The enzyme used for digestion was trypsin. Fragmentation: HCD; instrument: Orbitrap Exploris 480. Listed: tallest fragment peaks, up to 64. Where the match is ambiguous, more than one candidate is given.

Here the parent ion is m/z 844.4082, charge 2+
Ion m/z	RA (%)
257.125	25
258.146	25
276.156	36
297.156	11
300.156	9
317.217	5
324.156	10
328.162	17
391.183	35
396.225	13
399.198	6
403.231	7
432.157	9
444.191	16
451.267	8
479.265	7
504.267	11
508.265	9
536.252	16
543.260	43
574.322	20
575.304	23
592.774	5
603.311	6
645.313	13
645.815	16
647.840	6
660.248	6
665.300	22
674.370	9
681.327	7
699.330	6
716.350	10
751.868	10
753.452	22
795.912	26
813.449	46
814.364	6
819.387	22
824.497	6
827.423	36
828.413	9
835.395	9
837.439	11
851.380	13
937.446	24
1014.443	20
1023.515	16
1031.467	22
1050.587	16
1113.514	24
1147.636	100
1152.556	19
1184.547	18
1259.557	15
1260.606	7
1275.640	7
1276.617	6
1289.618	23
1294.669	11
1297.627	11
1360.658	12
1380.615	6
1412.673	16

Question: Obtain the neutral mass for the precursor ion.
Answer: 1686.802 Da, the result of (m/z minus 1.00728) times 2.

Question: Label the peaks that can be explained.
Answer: 257.125 (b3) | 258.146 (y2-H2O) | 276.156 (y2) | 300.156 (int AID) | 328.162 (b4) | 391.183 (y3) | 399.198 (b5) | 504.267 (y4) | 575.304 (y5) | 592.774 (b11²⁺) | 645.313 (y10²⁺) | 645.815 (y10²⁺ M+1) | 665.300 (b7) | 674.370 (y6) | 716.350 (y12²⁺) | 751.868 (y13²⁺) | 835.395 (precursor-H2O²⁺) | 837.439 (y7) | 851.380 (b8) | 1014.443 (b9) | 1023.515 (y8) | 1113.514 (b10) | 1152.556 (y9) | 1184.547 (b11) | 1289.618 (y10) | 1297.627 (b12) | 1360.658 (y11) | 1412.673 (b13)

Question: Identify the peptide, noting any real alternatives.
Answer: {"ANAAAHEWYVAIDEK": "99%"}

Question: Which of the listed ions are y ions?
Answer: y2, y3, y4, y5, y6, y7, y8, y9, y10, y11, y12 and y13.

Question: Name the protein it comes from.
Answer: Adventurous gliding motility protein AgmX (agmX, Q1D2V2), residues 145 to 159.

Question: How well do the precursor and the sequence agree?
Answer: Theoretical m/z = 844.4074, thus error = +1.0 ppm.